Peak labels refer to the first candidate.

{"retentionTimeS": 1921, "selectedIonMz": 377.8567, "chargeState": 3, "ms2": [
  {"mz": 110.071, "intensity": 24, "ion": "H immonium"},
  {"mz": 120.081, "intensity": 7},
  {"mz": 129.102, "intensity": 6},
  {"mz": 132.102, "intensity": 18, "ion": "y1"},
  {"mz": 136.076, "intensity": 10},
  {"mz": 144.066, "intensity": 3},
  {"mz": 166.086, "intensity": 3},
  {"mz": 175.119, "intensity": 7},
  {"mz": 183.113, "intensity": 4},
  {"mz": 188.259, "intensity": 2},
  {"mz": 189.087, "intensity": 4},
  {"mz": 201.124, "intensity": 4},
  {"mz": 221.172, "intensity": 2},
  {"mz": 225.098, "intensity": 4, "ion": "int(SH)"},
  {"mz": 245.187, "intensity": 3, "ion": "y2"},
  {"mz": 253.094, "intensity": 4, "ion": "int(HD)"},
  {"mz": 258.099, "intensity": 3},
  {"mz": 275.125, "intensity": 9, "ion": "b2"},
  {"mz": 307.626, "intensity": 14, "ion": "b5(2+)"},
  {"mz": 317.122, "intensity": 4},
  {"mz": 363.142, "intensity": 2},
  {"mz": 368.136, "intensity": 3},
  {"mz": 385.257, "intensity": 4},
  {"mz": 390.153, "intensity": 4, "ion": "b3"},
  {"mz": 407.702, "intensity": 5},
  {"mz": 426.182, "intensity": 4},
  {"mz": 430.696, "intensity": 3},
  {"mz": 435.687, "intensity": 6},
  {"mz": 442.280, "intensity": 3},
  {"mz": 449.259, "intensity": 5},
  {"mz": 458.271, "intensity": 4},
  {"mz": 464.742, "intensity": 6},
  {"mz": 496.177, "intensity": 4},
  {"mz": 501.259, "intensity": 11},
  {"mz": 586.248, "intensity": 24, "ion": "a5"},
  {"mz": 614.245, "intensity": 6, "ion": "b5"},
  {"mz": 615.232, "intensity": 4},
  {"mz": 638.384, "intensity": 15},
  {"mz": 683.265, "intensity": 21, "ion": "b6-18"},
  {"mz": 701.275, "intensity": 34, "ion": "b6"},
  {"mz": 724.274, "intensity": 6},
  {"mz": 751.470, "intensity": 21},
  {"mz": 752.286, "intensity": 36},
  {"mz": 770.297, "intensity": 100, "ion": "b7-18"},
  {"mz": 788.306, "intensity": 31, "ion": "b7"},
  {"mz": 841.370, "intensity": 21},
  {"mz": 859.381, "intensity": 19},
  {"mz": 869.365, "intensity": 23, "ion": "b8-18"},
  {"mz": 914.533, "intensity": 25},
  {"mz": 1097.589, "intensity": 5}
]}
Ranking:
  HHDSHSSVIL (prob. 99%)
Theoretical neutral mass: 1130.5469 Da | Matched intensity: 54% | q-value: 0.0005 | Protein's organism: Homo sapiens | Measured neutral mass: 1130.548 Da

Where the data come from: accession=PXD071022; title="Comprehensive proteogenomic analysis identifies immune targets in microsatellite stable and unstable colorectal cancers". Sample origin: Homo sapiens. HLA class I immunopeptidomics of primary colorectal tumours was combined with matched RNA-seq. The aim was to find tumour-associated and aberrantly expressed tumour-specific antigens, and to test whether microsatellite-stable tumours are antigen poor compared with microsatellite-unstable ones. Each tumour gave one immunoprecipitation, injected twice. Sample details: material: primary tumor tissue (colon); clinical group: colorectal adenocarcinoma; extract: HLA class I peptides (W6/32 immunoprecipitation). Proteolytic digestion was not part of the sample preparation. Mass spectrometer used: Orbitrap Ascend.